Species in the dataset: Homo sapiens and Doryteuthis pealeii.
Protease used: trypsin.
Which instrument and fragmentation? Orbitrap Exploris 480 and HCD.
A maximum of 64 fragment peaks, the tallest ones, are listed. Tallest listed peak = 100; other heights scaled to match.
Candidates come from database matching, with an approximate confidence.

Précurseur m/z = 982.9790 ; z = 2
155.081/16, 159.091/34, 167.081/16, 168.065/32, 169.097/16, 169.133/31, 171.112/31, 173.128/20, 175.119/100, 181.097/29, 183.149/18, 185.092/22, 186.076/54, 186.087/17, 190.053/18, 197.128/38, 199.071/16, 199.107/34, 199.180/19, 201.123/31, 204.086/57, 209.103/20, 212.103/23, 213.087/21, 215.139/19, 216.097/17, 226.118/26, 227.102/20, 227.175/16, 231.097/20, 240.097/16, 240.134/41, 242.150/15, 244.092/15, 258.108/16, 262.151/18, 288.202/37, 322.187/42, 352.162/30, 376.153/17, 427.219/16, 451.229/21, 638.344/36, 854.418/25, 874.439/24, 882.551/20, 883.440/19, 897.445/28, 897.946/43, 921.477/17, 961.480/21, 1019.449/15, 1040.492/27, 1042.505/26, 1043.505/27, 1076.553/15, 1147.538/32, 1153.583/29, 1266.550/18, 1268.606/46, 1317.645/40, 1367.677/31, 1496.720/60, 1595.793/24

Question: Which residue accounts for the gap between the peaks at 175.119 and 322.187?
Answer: The gap is 147.068, which matches phenylalanine (F), residue mass 147.068.

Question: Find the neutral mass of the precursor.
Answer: That works out to 1963.943 Da: (m/z − 1.00728) × 2.

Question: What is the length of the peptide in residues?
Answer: 17 residues long.

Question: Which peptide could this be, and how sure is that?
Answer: GNPTVEVDLWTDKGMFR, probability 0.99

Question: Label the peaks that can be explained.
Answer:
- 159.091: immonium W
- 175.119: y1
- 322.187: y2
- 352.162: b4-H2O
- 427.219: PTVE internal
- 451.229: b5-H2O
- 638.344: y5
- 854.418: y7
- 897.445: y15(2+)
- 897.946: y15(2+) isotope
- 1040.492: y8
- 1153.583: y9
- 1268.606: y10
- 1367.677: y11
- 1496.720: y12
- 1595.793: y13